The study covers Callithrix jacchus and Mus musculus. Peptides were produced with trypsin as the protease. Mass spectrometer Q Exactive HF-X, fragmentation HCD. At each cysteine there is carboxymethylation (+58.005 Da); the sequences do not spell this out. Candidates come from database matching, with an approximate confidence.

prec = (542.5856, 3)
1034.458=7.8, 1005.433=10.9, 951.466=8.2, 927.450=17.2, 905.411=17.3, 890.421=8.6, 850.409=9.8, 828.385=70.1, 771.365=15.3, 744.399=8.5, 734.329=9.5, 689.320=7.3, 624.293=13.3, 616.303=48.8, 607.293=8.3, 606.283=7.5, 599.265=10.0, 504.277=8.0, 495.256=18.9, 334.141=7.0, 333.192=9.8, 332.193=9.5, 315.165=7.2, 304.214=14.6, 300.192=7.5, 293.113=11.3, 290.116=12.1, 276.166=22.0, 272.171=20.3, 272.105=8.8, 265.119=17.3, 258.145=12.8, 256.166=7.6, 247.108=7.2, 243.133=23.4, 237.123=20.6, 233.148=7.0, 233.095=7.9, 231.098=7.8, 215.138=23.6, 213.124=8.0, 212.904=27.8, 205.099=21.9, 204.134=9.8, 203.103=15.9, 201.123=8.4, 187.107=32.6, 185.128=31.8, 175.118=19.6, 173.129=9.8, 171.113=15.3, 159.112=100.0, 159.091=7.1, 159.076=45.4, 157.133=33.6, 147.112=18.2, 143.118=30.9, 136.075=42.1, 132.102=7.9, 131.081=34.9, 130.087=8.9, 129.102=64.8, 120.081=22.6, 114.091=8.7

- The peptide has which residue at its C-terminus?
  Arginine, i.e. R.

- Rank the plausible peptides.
  SVIEYECKPNETR
Chance of being right: 99%

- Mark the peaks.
  136.075 = imm. Y; 159.112 = a2; 175.118 = y1; 187.107 = b2; 276.166 = y2; 300.192 = b3; 599.265 = y9++; 616.303 = y5; 744.399 = y6; 905.411 = y7; 1034.458 = y8

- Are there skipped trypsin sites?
  No.